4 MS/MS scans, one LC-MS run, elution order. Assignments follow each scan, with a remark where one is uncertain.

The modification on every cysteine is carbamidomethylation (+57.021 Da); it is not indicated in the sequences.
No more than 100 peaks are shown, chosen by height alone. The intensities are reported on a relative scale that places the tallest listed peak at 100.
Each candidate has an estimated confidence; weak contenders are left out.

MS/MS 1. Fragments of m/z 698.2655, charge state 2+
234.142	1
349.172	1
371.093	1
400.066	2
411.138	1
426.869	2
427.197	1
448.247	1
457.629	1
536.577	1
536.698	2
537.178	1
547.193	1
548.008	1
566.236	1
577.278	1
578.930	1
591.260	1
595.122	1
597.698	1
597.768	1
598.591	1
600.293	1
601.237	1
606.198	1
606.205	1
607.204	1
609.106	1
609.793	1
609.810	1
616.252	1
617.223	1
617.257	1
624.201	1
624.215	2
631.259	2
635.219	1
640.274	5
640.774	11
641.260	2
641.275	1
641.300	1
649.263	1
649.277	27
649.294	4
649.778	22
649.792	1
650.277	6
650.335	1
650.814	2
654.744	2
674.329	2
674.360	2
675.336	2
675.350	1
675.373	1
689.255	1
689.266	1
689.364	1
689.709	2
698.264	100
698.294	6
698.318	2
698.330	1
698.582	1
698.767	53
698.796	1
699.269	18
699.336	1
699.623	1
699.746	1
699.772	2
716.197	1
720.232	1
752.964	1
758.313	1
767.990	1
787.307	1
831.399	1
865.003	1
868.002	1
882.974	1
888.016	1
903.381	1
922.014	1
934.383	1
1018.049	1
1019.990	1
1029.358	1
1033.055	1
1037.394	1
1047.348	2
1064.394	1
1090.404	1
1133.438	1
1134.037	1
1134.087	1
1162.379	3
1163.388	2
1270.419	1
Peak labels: 234.142 = y2, 349.172 = y3, 411.138 = b3, 448.247 = y4, 537.178 = b5-98, 577.278 = y5, 624.215 = b6-98, 649.277 = p-98^2, 649.778 = p-98^2+i, 650.277 = p-98^2+2i, 654.744 = y11^2, 674.329 = y6, 689.255 = p-18^2, 698.264 = p^2, 1029.358 = b9-18, 1047.348 = b9, 1064.394 = b10-98, 1162.379 = b10, 1163.388 = b10+i
Plausible peptides:
1) SRS[Phospho]GS[Phospho]SPEVDSK	45%
2) SRS[Phospho]GSS[Phospho]PEVDSK	35%
3) SRSGS[Phospho]S[Phospho]PEVDSK	5%
4) S[Phospho]RSGS[Phospho]SPEVDSK	5%
The fragments leave the site open.

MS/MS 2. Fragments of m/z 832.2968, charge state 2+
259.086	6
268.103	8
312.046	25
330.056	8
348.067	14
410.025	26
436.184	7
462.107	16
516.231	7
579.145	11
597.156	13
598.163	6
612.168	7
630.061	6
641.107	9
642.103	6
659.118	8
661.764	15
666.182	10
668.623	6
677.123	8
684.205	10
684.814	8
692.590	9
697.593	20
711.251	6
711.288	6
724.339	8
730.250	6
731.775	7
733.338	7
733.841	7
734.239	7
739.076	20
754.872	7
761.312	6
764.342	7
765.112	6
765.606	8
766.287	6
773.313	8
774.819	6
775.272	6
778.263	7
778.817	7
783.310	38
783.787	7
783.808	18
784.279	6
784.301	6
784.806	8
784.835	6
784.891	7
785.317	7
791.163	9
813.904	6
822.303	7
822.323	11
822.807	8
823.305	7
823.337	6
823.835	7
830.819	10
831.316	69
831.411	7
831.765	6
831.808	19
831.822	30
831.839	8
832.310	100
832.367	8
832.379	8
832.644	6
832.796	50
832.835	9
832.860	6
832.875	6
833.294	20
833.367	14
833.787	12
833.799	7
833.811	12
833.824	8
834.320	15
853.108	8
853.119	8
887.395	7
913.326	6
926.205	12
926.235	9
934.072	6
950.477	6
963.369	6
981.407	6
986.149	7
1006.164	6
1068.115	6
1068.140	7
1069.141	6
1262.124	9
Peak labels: 436.184 = y3, 612.168 = b5, 661.764 = y12-98^2, 666.182 = b6-17, 775.272 = y13^2, 783.310 = p-98^2, 783.808 = p-98^2+i, 963.369 = y8-18
Plausible peptides:
1) NESS[Phospho]NASEEEACEK	65%
2) NES[Phospho]SNASEEEACEK	25%
The fragments leave the site open.

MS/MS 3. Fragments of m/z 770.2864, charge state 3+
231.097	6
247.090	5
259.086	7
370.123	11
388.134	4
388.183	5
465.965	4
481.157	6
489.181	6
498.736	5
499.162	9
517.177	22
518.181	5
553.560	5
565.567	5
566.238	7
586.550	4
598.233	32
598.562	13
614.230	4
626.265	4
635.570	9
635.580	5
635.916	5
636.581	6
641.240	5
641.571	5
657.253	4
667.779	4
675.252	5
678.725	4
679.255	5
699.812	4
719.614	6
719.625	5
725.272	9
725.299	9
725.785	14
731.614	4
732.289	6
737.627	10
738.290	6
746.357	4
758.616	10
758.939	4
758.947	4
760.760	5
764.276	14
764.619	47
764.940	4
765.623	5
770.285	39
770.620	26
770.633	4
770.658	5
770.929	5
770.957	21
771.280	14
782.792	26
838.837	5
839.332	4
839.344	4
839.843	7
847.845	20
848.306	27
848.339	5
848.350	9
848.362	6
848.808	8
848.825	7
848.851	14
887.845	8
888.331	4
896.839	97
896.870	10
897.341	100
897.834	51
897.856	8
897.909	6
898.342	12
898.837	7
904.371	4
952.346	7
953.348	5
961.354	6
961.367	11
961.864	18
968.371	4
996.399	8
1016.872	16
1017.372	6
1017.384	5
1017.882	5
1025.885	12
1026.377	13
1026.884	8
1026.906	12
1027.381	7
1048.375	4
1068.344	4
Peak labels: 231.097 = a2, 370.123 = b3-18, 388.134 = b3, 489.181 = a4, 499.162 = b4-18, 517.177 = b4, 518.181 = b4+i, 614.230 = b5, 641.240 = y15^3, 641.571 = y15^3+i, 725.272 = y11^2, 737.627 = p-98^3, 764.276 = p-18^3, 764.619 = p-17^3, 770.285 = p^3, 770.620 = p^3+i, 782.792 = y12^2, 847.845 = y14-98^2, 848.306 = y13^2, 848.339 = y14-98^2+i, 848.350 = y14-98^2+i, 887.845 = y14-18^2, 888.331 = y14-17^2, 896.839 = y14^2, 897.341 = y14^2+i, 952.346 = y15-18^2, 961.354 = b8, 1016.872 = y16-18^2, 1017.372 = y16-18^2+i, 1017.882 = y16-18^2+2i, 1025.885 = y16^2, 1026.377 = y16^2+i, 1026.884 = y16^2+2i, 1027.381 = y16^2+3i, 1048.375 = b9
Plausible peptides:
1) EEEEPMDTSSVTHT[Phospho]EHY[Phospho]K	15%
2) EEEEPMDTSSVT[Phospho]HTEHY[Phospho]K	15%
3) EEEEPMDTSS[Phospho]VTHTEHY[Phospho]K	10%
4) EEEEPMDT[Phospho]SSVTHTEHY[Phospho]K	5%
The fragments leave the site open.

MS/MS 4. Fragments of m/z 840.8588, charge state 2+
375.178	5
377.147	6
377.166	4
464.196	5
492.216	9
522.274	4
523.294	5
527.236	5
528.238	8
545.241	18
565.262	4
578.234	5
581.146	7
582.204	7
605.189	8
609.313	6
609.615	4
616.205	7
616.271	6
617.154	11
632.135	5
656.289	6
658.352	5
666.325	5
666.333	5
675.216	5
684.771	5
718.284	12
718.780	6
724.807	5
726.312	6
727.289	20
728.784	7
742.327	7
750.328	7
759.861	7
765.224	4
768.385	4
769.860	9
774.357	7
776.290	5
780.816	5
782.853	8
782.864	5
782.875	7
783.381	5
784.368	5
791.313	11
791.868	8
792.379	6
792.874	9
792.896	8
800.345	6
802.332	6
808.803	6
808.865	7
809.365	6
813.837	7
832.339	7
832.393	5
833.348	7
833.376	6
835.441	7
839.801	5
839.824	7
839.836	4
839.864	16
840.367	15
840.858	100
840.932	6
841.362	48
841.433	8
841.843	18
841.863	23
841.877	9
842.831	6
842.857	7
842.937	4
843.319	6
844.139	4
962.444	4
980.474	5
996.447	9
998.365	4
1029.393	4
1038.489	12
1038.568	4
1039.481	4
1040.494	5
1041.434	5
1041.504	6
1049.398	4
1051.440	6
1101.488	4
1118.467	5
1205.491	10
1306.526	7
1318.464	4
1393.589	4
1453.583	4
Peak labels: 375.178 = y7-18^2, 377.147 = internal QM[Oxidation]T, 522.274 = y4, 545.241 = b5-98, 609.313 = y5, 666.325 = y6, 718.284 = y13-18^2, 718.780 = y13-18^2+i, 727.289 = y13^2, 742.327 = y14-98^2, 791.313 = y14^2, 791.868 = p-98^2, 832.339 = p-17^2, 998.365 = b9-17, 1038.489 = y10, 1205.491 = y11, 1306.526 = y12, 1453.583 = y13
Plausible peptides:
1) VQM[Oxidation]TS[Phospho]PSSTGSPMFK	95%

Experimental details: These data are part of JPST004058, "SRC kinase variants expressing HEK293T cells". The sample originates from Homo sapiens. Conditions of this sample: strain: HEK293T; material: cell lysate; extract: TiO2 phosphopeptide enrichment. Enzyme: trypsin.